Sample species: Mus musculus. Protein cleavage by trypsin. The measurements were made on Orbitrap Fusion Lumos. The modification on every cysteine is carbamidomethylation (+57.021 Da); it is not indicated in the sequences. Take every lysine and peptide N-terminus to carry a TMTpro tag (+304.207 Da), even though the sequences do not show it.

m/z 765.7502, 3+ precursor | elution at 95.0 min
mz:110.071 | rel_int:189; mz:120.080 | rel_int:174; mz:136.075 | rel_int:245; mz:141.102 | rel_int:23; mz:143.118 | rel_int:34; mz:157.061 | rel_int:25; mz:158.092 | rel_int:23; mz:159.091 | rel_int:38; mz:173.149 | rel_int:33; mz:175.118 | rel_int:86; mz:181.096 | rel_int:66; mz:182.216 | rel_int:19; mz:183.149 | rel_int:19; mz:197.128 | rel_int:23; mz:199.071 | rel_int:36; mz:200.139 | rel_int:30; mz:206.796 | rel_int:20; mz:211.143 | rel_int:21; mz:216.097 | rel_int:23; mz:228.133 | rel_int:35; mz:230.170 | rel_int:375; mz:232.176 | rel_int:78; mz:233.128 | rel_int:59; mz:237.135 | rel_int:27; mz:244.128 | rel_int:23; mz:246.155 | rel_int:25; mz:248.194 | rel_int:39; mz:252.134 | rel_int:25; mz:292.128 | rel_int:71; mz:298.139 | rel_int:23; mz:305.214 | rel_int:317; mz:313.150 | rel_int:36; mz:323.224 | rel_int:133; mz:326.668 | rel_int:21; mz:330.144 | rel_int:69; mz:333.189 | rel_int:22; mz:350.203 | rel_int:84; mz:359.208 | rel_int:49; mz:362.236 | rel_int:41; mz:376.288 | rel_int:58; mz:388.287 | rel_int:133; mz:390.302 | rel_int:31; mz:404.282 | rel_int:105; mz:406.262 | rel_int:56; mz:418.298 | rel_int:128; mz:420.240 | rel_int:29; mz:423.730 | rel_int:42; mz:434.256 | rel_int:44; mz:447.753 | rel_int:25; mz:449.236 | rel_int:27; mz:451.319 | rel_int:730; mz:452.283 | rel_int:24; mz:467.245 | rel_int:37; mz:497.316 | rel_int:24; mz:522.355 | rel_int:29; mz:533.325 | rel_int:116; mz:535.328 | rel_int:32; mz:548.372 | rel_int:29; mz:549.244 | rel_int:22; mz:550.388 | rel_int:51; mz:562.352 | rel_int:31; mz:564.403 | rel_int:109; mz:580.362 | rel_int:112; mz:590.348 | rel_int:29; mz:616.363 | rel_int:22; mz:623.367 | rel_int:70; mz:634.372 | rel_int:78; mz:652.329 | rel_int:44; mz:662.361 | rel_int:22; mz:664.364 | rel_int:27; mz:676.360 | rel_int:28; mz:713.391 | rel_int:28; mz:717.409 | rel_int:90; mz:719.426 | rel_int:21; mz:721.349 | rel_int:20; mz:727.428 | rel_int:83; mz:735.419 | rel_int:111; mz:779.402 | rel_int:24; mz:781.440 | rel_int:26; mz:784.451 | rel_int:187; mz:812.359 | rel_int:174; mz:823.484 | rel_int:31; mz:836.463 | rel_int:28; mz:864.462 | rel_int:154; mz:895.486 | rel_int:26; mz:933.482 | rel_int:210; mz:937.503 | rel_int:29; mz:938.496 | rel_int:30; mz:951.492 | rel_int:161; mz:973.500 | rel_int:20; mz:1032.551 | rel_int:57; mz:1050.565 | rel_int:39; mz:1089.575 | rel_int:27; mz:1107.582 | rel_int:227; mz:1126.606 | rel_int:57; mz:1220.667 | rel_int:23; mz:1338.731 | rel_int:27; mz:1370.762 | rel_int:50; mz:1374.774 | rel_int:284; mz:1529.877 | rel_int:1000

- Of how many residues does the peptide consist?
  15 amino acid residues.

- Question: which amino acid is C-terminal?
  K, lysine.

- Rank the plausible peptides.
  LDTTESVGIYQGFEK
Confidence: 0.99

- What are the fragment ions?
  120.080 (Imm-F), 136.075 (Imm-Y), 244.128 (int SVG), 305.214 (cleaved tag), 390.302 (a1), 418.298 (b1), 447.753 (y5-H2O^2), 451.319 (y1), 533.325 (b2), 562.352 (y2-H2O), 580.362 (y2), 616.363 (b3-H2O), 634.372 (b3), 664.364 (y9-NH3^2), 717.409 (b4-H2O), 727.428 (y3), 735.419 (b4), 784.451 (y4), 836.463 (a5), 864.462 (b5), 895.486 (y5-NH3), 933.482 (b6-H2O), 951.492 (b6), 1032.551 (b7-H2O), 1050.565 (b7), 1089.575 (b8-H2O), 1107.582 (b8), 1220.667 (b9)